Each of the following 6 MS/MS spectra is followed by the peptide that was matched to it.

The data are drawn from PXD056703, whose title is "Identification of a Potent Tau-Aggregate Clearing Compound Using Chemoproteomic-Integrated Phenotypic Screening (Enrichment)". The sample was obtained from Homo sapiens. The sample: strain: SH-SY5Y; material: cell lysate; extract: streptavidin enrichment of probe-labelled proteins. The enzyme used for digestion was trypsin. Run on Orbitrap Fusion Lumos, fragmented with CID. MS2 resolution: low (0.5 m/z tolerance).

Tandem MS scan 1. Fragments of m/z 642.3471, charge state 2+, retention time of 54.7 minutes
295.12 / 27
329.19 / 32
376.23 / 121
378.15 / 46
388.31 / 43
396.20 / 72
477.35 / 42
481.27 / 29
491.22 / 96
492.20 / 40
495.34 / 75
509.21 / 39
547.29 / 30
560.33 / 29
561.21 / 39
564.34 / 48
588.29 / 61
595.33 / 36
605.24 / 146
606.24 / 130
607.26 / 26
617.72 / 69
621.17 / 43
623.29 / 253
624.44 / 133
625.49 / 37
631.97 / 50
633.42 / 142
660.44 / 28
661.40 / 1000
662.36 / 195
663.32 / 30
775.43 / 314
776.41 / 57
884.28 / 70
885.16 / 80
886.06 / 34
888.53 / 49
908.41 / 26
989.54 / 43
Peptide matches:
- YMTLNPSTK[TMT6plex]: almost certain
Modifications: a TMT 6/10/11-plex tag on K9; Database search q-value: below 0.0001; From protein: Tyrosine-protein kinase BAZ1B (BAZ1B, Q9UIG0); Order not shown by the fragments: Y1-M2
Assigned peaks: 295.12 [b2], 376.23 [y1], 378.15 [b3-H2O], 388.31 [y5++], 396.20 [b3], 477.35 [y2], 481.27 [a4], 491.22 [b4-H2O], 492.20 [b4-H2O iso1], 495.34 [y7++], 509.21 [b4], 547.29 [y3-NH3], 564.34 [y3], 605.24 [b5-H2O], 623.29 [b5], 624.44 [b5 iso1], 633.42 [precursor-H2O++], 661.40 [y4], 662.36 [y4 iso1], 775.43 [y5], 776.41 [y5 iso1], 888.53 [y6], 908.41 [b8], 989.54 [y7]

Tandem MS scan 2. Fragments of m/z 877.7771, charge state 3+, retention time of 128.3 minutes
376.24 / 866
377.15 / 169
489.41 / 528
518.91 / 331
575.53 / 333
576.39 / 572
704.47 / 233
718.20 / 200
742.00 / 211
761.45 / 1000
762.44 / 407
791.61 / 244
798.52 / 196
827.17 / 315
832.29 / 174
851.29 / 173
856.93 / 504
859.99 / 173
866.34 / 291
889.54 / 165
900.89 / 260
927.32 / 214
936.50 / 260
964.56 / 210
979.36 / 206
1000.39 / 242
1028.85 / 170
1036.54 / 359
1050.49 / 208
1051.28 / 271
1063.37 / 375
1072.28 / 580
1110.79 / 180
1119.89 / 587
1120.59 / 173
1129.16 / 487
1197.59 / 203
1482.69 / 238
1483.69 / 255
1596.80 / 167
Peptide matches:
- SVDETTQAM[Oxidation]AFDGIIFQGQSLK[TMT6plex]: almost certain
Modifications: oxidation on M9 and a TMT 6/10/11-plex tag on K22; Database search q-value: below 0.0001; From protein: Splicing factor U2AF 65 kDa subunit (U2AF2, P26368); Order not shown by the fragments: S1-T6, Q7-A8, D12-I14
Assigned peaks: 376.24 [y1], 377.15 [y1 iso1], 489.41 [y2], 518.91 [y7++], 575.53 [y8++], 576.39 [y3], 704.47 [y4], 718.20 [y11++], 742.00 [b14++], 761.45 [y5], 762.44 [y5 iso1], 791.61 [y12++], 798.52 [b15++], 827.17 [y13++], 832.29 [b8], 889.54 [y6], 900.89 [y14++], 964.56 [b18++], 979.36 [b9], 1000.39 [y16++], 1028.85 [b19++], 1036.54 [y7], 1050.49 [b10], 1072.28 [b20++], 1197.59 [b11], 1482.69 [b14], 1483.69 [b14 iso1]

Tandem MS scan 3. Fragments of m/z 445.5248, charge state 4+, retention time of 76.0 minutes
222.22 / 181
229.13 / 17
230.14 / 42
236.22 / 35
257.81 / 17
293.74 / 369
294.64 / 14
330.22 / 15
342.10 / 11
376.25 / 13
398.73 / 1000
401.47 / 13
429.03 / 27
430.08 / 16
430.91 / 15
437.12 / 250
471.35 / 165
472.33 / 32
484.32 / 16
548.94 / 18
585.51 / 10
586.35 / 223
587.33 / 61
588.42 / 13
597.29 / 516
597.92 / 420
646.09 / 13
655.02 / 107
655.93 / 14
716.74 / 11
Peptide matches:
- K[TMT6plex]LDPELHLDIK[TMT6plex]: highly likely
- [TMT6plex]-KLDPELHLDIK[TMT6plex]: less likely
The site of the modification is ambiguous.
Modifications: a TMT 6/10/11-plex tag on K1 and a TMT 6/10/11-plex tag on K11; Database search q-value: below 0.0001; From protein: Interleukin enhancer-binding factor 2 (ILF2, Q12905); Order not shown by the fragments: K1-L2, P4-K11
Assigned peaks (best match): 236.22 [b2++], 293.74 [b3++], 398.73 [y8+++], 437.12 [y9+++], 471.35 [b2], 586.35 [b3], 597.29 [y8++], 655.02 [y9++]

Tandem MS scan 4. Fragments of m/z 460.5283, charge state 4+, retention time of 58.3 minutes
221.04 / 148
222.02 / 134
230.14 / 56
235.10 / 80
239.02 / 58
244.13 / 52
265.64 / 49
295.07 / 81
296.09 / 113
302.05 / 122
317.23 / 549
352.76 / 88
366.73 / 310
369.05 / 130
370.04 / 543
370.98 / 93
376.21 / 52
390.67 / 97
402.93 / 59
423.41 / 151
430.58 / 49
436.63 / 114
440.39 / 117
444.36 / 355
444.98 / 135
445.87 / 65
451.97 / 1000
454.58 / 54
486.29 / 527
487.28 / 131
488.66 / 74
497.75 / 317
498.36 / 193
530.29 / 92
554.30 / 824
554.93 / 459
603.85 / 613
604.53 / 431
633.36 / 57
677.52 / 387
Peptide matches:
- K[TMT6plex]QM[Oxidation]VIDVLHPGK[TMT6plex]: highly likely
Modifications: a TMT 6/10/11-plex tag on K1, oxidation on M3 and a TMT 6/10/11-plex tag on K12; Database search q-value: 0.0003; From protein: Small ribosomal subunit protein eS24 (RPS24, P62847); Order not shown by the fragments: K1-Q2, L8-H9, P10-G11
Assigned peaks: 265.64 [y3++], 317.23 [b3++], 366.73 [b4++], 370.04 [y8+++], 376.21 [y1], 390.67 [y5++], 423.41 [b5++], 440.39 [y6++], 451.97 [y10+++], 486.29 [b2], 487.28 [b2 iso1], 497.75 [y7++], 530.29 [y3 or b7++], 554.30 [y8++], 603.85 [y9++], 633.36 [b3], 677.52 [y10++]

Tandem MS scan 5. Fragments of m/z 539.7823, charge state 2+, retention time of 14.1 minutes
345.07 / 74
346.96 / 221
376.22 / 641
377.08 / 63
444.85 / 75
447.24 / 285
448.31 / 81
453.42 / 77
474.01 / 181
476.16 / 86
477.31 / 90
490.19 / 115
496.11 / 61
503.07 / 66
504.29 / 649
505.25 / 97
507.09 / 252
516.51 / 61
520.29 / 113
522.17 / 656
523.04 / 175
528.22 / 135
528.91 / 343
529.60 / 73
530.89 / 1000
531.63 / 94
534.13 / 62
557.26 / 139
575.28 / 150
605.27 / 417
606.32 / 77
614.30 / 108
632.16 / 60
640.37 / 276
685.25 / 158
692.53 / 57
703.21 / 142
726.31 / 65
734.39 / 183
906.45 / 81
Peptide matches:
- ATGDETGAK[TMT6plex]: almost certain
Modifications: a TMT 6/10/11-plex tag on K9; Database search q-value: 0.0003; From protein: Small ribosomal subunit protein eS1 (RPS3A, P61247); Order not shown by the fragments: A1-T2, G3-D4
Assigned peaks: 345.07 [b4], 376.22 [y1], 377.08 [y1 iso1], 444.85 [y7-H2O++], 447.24 [y2], 448.31 [y2 iso1], 474.01 [b5], 504.29 [y3], 505.25 [y3 iso1], 530.89 [precursor-H2O++], 557.26 [b6-H2O], 575.28 [b6], 605.27 [y4], 606.32 [y4 iso1], 632.16 [b7], 685.25 [b8-H2O], 703.21 [b8], 734.39 [y5], 906.45 [y7]

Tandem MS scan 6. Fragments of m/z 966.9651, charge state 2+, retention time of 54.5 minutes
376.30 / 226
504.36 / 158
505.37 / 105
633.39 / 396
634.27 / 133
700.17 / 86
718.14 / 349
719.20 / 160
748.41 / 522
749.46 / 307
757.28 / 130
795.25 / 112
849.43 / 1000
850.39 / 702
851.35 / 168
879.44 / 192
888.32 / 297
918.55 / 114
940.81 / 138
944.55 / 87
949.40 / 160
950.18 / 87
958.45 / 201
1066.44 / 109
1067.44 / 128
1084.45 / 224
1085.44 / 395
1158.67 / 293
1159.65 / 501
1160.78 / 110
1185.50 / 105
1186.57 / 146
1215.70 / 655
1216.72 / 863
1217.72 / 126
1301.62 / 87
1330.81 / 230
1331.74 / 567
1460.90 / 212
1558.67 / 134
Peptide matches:
- SAGEEEDGPVLTDEQK[TMT6plex]: almost certain
Modifications: a TMT 6/10/11-plex tag on K16; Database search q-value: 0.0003; From protein: ADP-ribosylation factor-like protein 6-interacting protein 4 (ARL6IP4, Q66PJ3); Order not shown by the fragments: S1-E4, P9-L11
Assigned peaks: 376.30 [y1], 504.36 [y2], 633.39 [y3], 634.27 [y3 iso1], 700.17 [b7-H2O], 718.14 [b7], 719.20 [b7 iso1], 748.41 [y4], 749.46 [y4 iso1], 757.28 [b8-H2O], 795.25 [y12++], 849.43 [y5], 850.39 [y5 iso1], 944.55 [y6-H2O], 1066.44 [b11-H2O], 1084.45 [b11], 1158.67 [y8], 1185.50 [b12], 1215.70 [y9], 1330.81 [y10]